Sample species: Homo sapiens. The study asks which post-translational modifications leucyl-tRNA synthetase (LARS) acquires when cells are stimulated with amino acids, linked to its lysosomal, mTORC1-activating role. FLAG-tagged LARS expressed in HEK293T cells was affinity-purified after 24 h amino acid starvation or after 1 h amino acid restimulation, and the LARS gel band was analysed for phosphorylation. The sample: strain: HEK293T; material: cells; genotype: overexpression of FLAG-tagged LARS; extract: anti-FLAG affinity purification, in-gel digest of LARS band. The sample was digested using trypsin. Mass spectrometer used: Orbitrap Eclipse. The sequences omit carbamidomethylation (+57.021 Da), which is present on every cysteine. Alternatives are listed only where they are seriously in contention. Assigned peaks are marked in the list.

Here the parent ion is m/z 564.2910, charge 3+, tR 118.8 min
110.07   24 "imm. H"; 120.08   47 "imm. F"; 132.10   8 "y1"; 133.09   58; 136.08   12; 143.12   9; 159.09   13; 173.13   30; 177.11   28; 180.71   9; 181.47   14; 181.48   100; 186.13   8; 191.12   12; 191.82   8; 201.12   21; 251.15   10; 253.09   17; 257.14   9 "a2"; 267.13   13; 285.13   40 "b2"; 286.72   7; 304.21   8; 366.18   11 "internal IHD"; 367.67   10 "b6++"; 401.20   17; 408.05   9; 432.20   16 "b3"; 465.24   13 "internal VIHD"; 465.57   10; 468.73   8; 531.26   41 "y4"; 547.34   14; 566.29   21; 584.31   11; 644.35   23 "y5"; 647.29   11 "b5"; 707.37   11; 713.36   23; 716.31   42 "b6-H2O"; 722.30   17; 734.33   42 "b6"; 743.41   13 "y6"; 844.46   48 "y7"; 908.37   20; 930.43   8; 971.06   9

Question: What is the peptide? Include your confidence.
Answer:
  FHFSQSLTVIHDFL | 99%

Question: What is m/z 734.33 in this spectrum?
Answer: m/z 734.33, ion b6, the first 6 residues (FHFSQS), charge 1+.

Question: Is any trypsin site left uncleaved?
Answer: Missed sites: 0.

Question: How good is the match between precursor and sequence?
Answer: Calculation gives m/z 564.2911, hence an error of -0.2 ppm.

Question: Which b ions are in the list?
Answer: b2, b3, b5 and b6.